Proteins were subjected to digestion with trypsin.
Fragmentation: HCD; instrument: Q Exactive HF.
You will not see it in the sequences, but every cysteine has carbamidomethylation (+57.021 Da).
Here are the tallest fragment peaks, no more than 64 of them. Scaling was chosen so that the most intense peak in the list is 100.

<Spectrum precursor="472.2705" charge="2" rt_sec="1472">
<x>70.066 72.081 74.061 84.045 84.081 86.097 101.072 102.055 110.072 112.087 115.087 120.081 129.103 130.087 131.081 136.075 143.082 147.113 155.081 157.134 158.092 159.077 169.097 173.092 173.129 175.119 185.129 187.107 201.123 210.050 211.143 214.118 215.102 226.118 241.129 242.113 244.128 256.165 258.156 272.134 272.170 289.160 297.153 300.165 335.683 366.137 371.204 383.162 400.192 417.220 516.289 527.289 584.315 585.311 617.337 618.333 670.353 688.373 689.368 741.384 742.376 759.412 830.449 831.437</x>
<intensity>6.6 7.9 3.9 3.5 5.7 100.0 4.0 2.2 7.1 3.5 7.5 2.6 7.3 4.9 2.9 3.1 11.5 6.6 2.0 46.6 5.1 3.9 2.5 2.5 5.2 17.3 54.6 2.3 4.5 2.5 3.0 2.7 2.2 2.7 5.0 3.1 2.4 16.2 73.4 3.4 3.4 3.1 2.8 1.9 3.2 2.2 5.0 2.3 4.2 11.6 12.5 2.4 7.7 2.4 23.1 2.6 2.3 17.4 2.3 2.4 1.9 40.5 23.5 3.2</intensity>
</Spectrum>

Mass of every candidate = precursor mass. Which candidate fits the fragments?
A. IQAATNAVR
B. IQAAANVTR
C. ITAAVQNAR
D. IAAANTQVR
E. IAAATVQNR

IAAATVQNR, listed as E. Count of matched b and y ions: 3 for A, 2 for B, 2 for C, 8 for D and 10 for E.

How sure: 99%
Marked peaks:
immonium V: 72.08
immonium T: 74.06
immonium Q-17: 84.05
immonium L/I: 86.10
immonium Q: 101.07
immonium R-17: 112.09
int(AA-28): 115.09
int(AA): 143.08
int(AT-18): 155.08
a2: 157.13
y1-17: 158.09
int(AT): 173.09
int(TV-28): 173.13
y1: 175.12
b2: 185.13
int(TV): 201.12
int(AAA): 214.12
int(AAT-18): 226.12
int(AAT): 244.13
b3: 256.17
y2-17: 272.13
y2: 289.16
y5-18^2: 300.17
y6-18^2: 335.68
y7-18^2: 371.20
y3-17: 400.19
y3: 417.22
y4: 516.29
y5: 617.34
y6: 688.37
y7: 759.41
y8: 830.45